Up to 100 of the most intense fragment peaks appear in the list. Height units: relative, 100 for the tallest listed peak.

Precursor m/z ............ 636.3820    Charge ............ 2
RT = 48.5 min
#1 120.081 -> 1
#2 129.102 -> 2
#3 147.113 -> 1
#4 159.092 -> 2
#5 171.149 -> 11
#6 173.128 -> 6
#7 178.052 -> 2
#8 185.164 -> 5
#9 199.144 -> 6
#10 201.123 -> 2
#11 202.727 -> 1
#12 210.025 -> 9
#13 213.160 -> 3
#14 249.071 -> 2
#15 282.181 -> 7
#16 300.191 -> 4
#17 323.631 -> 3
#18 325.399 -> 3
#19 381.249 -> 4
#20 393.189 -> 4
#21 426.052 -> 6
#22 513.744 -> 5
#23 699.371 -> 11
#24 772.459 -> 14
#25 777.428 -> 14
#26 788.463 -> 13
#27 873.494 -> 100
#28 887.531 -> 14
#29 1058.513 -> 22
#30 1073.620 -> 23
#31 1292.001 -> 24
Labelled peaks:
ion	m/z
y1	147.113
y7	772.459
y8	873.494
y10	1073.620
b2	199.144
b3	300.191
y1-H2O	129.102
b3-H2O	282.181
b4-H2O	381.249
a2	171.149
int. VT-CO	173.128
int. LV-CO	185.164
int. VT	201.123
int. LV	213.160
Candidates:
#1 VVTVTAIDNLVK | probable, 90%
Formula: C57H102N14O18
Monoisotopic mass: 1270.7497 Da
Precursor mass error: -0.2 ppm
Intensity explained: 58%
Bonds covered: 5 of 11
Species: Clavibacter nebraskensis

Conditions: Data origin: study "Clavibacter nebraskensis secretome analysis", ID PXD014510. The biological source of the sample is Clavibacter nebraskensis NCPPB 2581. Conditions of this sample: material: bacterial secretome; strain: DOAB232 (weakly aggressive); medium: tomato xylem sap (non-host). Digest: trypsin. Analysis was carried out on Q Exactive.